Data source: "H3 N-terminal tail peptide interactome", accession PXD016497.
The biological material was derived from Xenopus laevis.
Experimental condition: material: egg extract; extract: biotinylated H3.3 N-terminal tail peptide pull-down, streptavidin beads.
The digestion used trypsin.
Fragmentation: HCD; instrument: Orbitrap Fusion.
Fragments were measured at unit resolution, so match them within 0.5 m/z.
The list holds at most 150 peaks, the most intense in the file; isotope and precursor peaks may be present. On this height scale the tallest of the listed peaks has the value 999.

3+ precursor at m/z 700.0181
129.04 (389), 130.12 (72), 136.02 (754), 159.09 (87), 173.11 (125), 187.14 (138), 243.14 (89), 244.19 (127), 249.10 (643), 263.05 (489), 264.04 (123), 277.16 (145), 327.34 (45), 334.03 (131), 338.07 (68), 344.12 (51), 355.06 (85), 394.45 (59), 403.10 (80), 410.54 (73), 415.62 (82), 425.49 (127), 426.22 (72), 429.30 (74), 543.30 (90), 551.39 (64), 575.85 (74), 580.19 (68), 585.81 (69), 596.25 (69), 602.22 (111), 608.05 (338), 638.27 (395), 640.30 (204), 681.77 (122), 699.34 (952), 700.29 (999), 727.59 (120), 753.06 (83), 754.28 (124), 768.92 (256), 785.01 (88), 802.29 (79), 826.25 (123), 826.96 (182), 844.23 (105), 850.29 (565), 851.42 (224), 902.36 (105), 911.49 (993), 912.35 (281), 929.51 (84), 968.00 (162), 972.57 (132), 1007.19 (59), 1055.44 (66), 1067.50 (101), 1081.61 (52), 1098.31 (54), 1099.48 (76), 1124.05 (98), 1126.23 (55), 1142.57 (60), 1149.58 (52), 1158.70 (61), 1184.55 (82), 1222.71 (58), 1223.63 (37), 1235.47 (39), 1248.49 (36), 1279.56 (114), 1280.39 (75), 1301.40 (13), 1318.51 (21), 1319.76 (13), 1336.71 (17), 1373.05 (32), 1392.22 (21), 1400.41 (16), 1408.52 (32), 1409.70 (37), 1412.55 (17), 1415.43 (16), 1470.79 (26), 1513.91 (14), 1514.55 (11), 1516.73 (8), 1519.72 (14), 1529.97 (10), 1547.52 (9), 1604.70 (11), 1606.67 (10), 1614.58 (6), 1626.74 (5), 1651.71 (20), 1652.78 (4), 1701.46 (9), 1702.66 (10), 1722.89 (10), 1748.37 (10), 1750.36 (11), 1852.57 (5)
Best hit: YLGLDKEGPFKPDHYRY (99%)
Mods: none | Molecular formula: C99H140N24O27 | Mass error: +0.2 ppm | Explained intensity: 45% | Bonds covered: 12 of 16 | Observed mass: 2097.032 Da
Peak labels: [(136.02, "imm Y"), (249.10, "a2"), (277.16, "b2"), (334.03, "b3"), (338.07, "y2"), (425.49, "y6^2"), (429.30, "b4-18"), (551.39, "y13^3"), (608.05, "y15^3"), (638.27, "y4"), (640.30, "y10^2"), (753.06, "y5"), (768.92, "y12^2"), (802.29, "b7-17"), (826.25, "y13^2"), (850.29, "y6"), (851.42, "y6 isotope"), (902.36, "y15-18^2"), (911.49, "y15^2"), (968.00, "y16^2"), (1222.71, "y9"), (1223.63, "y9 isotope"), (1248.49, "b11"), (1279.56, "y10"), (1280.39, "y10 isotope"), (1408.52, "y11"), (1651.71, "y13"), (1652.78, "y13 isotope")]